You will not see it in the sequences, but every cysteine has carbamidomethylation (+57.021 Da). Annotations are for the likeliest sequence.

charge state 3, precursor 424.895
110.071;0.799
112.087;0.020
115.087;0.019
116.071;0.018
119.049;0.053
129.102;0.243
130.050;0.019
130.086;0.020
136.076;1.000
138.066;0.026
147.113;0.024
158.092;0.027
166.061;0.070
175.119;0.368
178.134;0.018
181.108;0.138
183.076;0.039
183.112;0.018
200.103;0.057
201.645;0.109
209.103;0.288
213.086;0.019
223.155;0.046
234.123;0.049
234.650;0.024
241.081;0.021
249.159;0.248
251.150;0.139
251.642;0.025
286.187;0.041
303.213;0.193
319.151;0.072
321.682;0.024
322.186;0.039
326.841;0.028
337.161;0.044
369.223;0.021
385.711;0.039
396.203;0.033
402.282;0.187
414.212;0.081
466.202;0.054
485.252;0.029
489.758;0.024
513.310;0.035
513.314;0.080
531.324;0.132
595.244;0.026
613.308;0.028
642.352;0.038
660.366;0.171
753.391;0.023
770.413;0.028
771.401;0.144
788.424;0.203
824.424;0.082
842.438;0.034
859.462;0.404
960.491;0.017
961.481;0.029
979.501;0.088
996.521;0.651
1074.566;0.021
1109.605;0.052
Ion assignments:
y1: 175.12
y2: 303.21
y3: 402.28
y3++: 201.65
y4: 531.32
y5: 660.37
y6: 788.42
y7: 859.46
y8: 996.52
y9: 1109.61
b3: 414.21
b4: 485.25
b5: 613.31
y1-NH3: 158.09
y2-NH3: 286.19
y4-H2O: 513.31
y5-H2O: 642.35
y5-H2O++: 321.68
y6-H2O: 770.41
y6-NH3: 771.40
y6-H2O++: 385.71
y7-NH3: 842.44
y8-NH3: 979.50
y8-H2O++: 489.76
b3-H2O: 396.20
b4-H2O++: 234.12
a2: 249.16
int(HA-CO): 181.11
int(AQ): 200.10
int(HA): 209.10
int(LH-CO): 223.16
int(LH): 251.15
int(LHA): 322.19
int(HAQ): 337.16
int(HAQE): 466.20
H immonium: 110.07
R-NH3 immonium: 112.09
Y immonium: 136.08
ID: YLHAQEEVKR [confident, 99%]
Mods: none | Elemental formula: C56H89N17O17 | Calculated mass: 1271.6622 Da | Share of listed intensity explained: 86% | Backbone bonds with an ion: 9 of 9 | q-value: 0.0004 | Neutral mass: 1271.663 Da | Specificity: one end was not made by the enzyme

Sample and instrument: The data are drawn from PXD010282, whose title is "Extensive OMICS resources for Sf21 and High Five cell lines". The study covers Spodoptera frugiperda and Trichoplusia ni. Recorded for this sample: strain: Sf21; material: cells; extract: tryptic peptides, high pH reversed-phase prefractionated; method: MaxQuant Andromeda peak list, HCD FTMS. Proteins were proteolysed with trypsin. Fragments with a clear isotope pattern were recalculated as singly charged ions.